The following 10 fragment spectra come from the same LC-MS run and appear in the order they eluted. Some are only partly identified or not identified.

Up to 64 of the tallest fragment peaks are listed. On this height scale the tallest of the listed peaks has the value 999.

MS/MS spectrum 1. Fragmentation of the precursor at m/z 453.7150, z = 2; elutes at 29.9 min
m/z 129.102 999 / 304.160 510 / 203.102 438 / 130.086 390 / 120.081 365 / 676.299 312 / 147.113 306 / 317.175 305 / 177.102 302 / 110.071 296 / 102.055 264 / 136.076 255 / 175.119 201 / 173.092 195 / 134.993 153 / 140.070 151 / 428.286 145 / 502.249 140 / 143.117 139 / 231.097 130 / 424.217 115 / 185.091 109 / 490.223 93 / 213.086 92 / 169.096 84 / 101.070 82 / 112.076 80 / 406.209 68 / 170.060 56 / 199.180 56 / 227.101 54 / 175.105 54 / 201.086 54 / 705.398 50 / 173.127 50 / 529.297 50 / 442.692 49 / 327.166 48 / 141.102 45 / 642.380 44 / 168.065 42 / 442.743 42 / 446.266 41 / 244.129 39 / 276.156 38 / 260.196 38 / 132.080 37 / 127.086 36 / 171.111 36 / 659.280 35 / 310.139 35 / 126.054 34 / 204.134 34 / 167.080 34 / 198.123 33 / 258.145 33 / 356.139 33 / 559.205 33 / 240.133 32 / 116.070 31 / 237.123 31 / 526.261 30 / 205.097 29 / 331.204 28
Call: unassigned
Measured neutral mass: 905.415 Da

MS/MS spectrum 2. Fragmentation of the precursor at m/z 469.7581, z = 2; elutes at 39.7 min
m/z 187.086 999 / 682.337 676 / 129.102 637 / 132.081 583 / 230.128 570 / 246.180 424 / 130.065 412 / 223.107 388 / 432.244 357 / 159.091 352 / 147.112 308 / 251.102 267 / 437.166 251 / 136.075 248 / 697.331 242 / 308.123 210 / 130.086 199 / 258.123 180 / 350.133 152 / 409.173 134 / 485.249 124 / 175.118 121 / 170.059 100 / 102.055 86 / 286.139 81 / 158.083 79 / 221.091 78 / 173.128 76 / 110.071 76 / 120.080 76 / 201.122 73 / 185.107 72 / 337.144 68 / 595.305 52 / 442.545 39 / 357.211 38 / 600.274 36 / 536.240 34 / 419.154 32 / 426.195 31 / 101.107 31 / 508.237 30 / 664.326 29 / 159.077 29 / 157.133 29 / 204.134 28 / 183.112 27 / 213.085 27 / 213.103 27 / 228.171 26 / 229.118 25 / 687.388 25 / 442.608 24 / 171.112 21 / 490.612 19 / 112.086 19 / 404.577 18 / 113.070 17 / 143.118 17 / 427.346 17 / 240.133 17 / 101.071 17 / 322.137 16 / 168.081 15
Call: KLPDFYR - 0.60; alternatively other - 0.40
Measured neutral mass: 937.502 Da
Fragment assignments: y1 = 175.118, y3 = 485.249, y4 = 600.274, y5 = 697.331, a1 = 101.107, R-NH3 immonium = 112.086, F immonium = 120.080, Y immonium = 136.075

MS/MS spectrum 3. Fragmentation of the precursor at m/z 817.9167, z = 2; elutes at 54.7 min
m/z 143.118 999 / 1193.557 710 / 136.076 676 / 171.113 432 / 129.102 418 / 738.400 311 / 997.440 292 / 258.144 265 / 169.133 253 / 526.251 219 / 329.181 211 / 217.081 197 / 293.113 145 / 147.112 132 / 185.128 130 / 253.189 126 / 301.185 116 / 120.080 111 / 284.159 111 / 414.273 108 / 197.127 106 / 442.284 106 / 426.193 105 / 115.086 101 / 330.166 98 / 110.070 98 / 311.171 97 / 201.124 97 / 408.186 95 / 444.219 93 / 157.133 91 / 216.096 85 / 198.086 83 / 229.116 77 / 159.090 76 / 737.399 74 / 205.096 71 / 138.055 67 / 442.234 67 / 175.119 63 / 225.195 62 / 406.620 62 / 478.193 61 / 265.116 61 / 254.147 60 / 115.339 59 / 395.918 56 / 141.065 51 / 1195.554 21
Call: LASGLPVGGDLEYTDK - 0.90
PTMs: none; Monoisotopic mass: 1633.8199 Da; Measured neutral mass: 1633.819 Da
Fragment assignments: y1 = 147.112, y4 = 526.251, y9 = 997.440, y11 = 1193.557, b2 = 185.128, b4 = 329.181, y1-H2O = 129.102, b3-H2O = 254.147, b4-H2O = 311.171, a2 = 157.133, a4 = 301.185, int. ASG-H2O = 198.086, int. ASG = 216.096, int. SGL = 258.144, Y immonium = 136.076

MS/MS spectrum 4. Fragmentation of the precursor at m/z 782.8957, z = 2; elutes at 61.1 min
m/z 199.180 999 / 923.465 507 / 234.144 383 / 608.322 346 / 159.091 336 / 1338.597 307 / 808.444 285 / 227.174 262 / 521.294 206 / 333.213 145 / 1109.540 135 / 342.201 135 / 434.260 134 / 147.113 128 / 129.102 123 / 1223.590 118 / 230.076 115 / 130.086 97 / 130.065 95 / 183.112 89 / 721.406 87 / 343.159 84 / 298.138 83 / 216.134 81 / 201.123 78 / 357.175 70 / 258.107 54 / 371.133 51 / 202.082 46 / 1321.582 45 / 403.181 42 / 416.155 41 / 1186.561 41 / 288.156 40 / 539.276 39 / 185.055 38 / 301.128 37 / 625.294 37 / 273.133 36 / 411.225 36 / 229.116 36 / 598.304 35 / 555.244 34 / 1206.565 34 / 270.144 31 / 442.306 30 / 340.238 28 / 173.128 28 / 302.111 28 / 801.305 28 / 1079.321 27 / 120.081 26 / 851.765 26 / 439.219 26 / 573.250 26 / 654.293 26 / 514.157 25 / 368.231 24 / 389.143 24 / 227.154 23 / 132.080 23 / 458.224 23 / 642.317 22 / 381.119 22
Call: VENWKINC[Carbamidomethyl]SLSSK - 0.25; alternatively VENWIKNC[Carbamidomethyl]SLSSK - 0.05; alternatively other - 0.70
Two adjacent residues could be the other way round.
Measured neutral mass: 1563.777 Da
Fragment assignments (first sequence): y1 = 147.113, y2 = 234.144, y4 = 434.260, y5 = 521.294, b2 = 229.116, b3 = 343.159, y1-H2O = 129.102, y1-NH3 = 130.086, y2-H2O = 216.134, a2 = 201.123, int. SLS-H2O = 270.144, int. SLS = 288.156, W immonium = 159.091

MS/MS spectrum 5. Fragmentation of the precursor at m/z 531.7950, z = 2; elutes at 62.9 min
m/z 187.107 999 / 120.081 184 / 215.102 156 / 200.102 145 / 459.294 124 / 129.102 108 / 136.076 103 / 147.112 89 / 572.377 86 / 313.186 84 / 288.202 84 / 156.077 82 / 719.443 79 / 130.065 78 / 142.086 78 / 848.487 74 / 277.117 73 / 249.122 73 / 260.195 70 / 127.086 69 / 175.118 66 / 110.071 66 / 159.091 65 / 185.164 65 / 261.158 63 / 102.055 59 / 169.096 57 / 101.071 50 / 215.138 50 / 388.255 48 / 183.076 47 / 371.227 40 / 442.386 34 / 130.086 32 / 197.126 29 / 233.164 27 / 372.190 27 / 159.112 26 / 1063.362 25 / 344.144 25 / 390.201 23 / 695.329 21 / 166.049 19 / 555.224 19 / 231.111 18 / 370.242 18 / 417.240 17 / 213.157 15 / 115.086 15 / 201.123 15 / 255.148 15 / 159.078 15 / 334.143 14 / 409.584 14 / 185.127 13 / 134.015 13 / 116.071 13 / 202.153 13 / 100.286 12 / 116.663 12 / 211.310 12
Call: unknown
Measured neutral mass: 1061.575 Da

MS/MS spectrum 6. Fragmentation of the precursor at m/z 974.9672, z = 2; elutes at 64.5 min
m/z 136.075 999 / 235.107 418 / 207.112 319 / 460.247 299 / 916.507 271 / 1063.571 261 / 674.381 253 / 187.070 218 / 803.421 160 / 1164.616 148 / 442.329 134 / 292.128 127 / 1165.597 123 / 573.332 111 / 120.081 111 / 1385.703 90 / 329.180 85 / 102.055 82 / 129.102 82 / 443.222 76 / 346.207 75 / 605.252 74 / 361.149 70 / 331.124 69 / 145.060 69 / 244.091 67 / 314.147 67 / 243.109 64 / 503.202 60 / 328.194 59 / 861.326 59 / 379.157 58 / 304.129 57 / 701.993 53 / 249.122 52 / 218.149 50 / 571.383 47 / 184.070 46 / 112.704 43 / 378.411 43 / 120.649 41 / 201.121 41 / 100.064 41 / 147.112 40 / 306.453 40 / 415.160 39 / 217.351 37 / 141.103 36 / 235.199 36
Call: no reliable match
Measured neutral mass: 1947.920 Da

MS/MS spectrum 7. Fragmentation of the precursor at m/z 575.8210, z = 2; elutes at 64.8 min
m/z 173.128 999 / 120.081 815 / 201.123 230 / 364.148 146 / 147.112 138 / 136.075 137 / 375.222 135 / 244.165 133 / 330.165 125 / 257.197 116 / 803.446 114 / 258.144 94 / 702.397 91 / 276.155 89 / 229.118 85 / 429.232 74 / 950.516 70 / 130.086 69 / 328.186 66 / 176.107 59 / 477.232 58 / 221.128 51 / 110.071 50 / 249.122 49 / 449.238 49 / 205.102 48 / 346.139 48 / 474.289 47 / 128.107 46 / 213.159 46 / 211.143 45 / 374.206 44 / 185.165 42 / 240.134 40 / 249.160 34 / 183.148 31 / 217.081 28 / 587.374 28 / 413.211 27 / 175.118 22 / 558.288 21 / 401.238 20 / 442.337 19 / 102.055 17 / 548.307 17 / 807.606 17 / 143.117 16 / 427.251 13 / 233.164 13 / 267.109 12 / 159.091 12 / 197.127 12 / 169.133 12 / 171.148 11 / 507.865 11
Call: LSDITFVIDK - 0.60; alternatively other - 0.40
Measured neutral mass: 1149.627 Da
Fragment assignments: y1 = 147.112, y3 = 375.222, y4 = 474.289, y8 = 950.516, b2 = 201.123, b4 = 429.232, y1-NH3 = 130.086, a2 = 173.128, a4 = 401.238, int. VI-CO = 185.165, int. VI = 213.159, int. TF-CO = 221.128, int. DI = 229.118, int. TF = 249.122, int. VID = 328.186, int. DIT = 330.165, int. DITF = 477.232, F immonium = 120.081

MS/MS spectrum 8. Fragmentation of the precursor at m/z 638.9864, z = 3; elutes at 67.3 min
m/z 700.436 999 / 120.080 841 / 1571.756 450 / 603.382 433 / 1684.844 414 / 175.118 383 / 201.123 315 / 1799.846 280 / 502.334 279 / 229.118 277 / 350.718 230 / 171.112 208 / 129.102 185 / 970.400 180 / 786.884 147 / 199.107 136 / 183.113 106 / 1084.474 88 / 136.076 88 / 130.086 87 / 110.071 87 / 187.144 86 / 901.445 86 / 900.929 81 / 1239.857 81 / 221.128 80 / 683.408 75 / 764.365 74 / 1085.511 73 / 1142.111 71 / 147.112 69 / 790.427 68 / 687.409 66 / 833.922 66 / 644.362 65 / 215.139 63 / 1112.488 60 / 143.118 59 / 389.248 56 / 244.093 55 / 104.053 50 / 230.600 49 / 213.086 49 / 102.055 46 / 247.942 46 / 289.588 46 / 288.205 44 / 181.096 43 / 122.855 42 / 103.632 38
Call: not identified
Measured neutral mass: 1913.937 Da

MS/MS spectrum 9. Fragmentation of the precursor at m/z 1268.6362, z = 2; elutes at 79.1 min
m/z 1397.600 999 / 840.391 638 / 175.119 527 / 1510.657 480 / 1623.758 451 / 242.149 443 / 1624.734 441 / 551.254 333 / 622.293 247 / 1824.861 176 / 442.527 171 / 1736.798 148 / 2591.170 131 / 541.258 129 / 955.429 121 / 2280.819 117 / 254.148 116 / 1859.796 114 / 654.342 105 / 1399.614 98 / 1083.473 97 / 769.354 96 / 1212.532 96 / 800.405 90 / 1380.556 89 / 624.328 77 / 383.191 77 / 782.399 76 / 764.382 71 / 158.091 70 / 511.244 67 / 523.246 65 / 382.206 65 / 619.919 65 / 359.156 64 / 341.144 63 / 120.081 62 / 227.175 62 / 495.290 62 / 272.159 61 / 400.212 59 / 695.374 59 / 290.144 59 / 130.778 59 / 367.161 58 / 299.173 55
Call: unidentified
Measured neutral mass: 2535.258 Da

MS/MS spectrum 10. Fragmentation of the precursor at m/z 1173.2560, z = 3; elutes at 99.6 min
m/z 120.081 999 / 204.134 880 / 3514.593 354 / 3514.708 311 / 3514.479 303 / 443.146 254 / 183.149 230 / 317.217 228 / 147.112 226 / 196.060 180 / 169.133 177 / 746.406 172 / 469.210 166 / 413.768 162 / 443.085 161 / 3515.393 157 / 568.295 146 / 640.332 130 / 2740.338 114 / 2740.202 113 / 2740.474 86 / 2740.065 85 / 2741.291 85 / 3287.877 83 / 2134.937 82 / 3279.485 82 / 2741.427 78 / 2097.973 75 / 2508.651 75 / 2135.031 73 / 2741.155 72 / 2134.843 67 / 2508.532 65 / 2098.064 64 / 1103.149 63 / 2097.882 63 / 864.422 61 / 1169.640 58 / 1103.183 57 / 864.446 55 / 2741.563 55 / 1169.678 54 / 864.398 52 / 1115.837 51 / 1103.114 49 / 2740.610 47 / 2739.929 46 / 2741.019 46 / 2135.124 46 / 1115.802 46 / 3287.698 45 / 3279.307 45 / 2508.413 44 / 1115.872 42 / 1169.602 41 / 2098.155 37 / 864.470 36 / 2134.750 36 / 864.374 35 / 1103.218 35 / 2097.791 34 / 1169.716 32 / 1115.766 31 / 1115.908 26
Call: none found
Measured neutral mass: 3516.746 Da

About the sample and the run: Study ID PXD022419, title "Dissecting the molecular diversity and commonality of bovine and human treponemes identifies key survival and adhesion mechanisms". The sample: material: cell pellet. Cleaved with trypsin. The spectra were recorded on Q Exactive.